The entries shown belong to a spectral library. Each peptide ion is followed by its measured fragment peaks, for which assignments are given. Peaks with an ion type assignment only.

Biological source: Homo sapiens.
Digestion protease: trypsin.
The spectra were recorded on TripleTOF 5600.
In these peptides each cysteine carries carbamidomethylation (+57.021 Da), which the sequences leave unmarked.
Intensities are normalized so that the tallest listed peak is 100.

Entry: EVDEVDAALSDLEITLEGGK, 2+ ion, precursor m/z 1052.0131
86.099	21	immonium L/I
201.122	34	a2
211.105	31	b2-H2O
229.117	24	b2
316.152	20	a3
326.134	54	b3-H2O
344.150	65	b3
390.199	35	y4
455.178	54	b4-H2O
473.186	75	b4
503.283	58	y5
604.321	100	y6
717.414	35	y7
740.301	20	b7-H2O
811.345	19	b8-H2O
829.365	24	b8
829.442	20	y8-NH3
846.442	26	y8
1074.557	43	y10
1161.619	97	y11
1274.698	88	y12
1345.726	56	y13
1416.775	50	y14
Chance of being right: 99%

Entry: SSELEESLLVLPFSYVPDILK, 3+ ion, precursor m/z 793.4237
260.194	9	y2
304.113	9	b3
332.158	20	internal-PFS
439.256	14	internal-PDIL
580.826	11	y10-H2O^2+
585.354	100	y5
589.818	18	y10^2+
646.363	14	y11^2+
684.425	22	y6
847.494	24	y7
857.381	25	b8-H2O
875.405	21	b8
934.512	57	y8
970.458	12	b9-H2O
988.499	23	b9
1081.590	13	y9
1087.562	14	b10
1178.640	70	y10
1291.735	16	y11
Chance of being right: 99%